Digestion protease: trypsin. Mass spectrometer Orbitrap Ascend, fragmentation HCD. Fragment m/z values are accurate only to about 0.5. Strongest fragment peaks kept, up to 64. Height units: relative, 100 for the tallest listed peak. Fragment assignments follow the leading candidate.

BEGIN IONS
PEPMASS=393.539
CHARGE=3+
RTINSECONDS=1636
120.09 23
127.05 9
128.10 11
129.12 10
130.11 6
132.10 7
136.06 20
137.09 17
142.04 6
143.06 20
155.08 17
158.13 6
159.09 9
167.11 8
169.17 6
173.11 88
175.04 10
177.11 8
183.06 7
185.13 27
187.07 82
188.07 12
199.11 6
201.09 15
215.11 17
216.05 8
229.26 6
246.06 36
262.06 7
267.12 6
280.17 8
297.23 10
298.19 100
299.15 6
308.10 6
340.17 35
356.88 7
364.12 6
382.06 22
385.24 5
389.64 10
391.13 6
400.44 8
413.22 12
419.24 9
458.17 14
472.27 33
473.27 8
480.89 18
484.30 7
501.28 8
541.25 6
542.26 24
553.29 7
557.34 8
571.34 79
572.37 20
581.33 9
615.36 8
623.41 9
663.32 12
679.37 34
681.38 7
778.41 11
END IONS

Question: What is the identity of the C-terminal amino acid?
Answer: Arginine (R)

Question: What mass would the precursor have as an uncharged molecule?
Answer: 1177.595 Da, the result of (m/z minus 1.00728) times 3.

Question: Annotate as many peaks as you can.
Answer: 185.13 [y1], 298.19 [y2], 413.22 [y3], 542.26 [y4], 679.37 [y5], 340.17 [y5++], 778.41 [y6], 389.64 [y6++], 201.09 [b2], 167.11 [y1-H2O], 280.17 [y2-H2O], 480.89 [y8-H2O++], 183.06 [b2-H2O], 173.11 [a2]

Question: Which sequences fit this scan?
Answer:
  SIEAVHEDIR(+10.01): almost certain

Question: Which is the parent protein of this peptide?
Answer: Thymidylate kinase (DTYMK, P23919), residues 183 to 192.

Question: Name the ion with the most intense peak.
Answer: m/z 298.19 = y2; the last 2 residues (IR), charge 1+.

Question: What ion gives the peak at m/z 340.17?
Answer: At m/z 340.17 the ion is y5++, which denotes the last 5 residues (HEDIR), charge 2+.